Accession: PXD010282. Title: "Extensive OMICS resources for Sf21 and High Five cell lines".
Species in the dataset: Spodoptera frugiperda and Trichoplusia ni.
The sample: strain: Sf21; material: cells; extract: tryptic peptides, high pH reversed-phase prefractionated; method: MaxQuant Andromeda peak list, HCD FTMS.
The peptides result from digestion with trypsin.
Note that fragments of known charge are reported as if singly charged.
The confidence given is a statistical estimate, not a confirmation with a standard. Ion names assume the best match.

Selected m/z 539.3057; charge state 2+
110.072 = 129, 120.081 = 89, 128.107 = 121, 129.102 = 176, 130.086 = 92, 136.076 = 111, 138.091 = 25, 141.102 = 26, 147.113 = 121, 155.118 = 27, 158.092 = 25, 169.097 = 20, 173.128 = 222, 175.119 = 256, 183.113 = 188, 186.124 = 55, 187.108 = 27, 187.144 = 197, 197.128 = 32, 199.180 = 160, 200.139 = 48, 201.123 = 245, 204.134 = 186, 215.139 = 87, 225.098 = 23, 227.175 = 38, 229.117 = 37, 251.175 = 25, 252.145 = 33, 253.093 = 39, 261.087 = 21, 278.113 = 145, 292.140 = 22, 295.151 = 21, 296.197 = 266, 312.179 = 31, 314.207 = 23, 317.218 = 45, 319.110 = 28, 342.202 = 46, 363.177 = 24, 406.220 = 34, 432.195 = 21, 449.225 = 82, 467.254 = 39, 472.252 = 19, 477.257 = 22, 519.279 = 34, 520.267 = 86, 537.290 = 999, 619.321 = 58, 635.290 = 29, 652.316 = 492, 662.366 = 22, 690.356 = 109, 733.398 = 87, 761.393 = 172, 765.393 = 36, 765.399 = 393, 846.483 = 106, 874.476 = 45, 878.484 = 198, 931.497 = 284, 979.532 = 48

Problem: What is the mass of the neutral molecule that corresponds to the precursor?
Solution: The value is 1076.597 Da, the product of (m/z − 1.00728) and 2.

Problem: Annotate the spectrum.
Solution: [(147.113, "y1"), (204.134, "y2"), (317.218, "y3"), (472.252, "b4"), (619.321, "b5"), (690.356, "b6"), (761.393, "b7"), (874.476, "b8"), (931.497, "b9"), (129.102, "y1-H2O"), (130.086, "y1-NH3"), (186.124, "y2-H2O"), (187.108, "y2-NH3"), (662.366, "a6"), (733.398, "a7"), (846.483, "a8"), (120.081, "F immonium")]

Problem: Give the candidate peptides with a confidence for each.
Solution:
1) RDSLFAALGK (99%)

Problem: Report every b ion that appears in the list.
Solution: b4, b5, b6, b7, b8 and b9.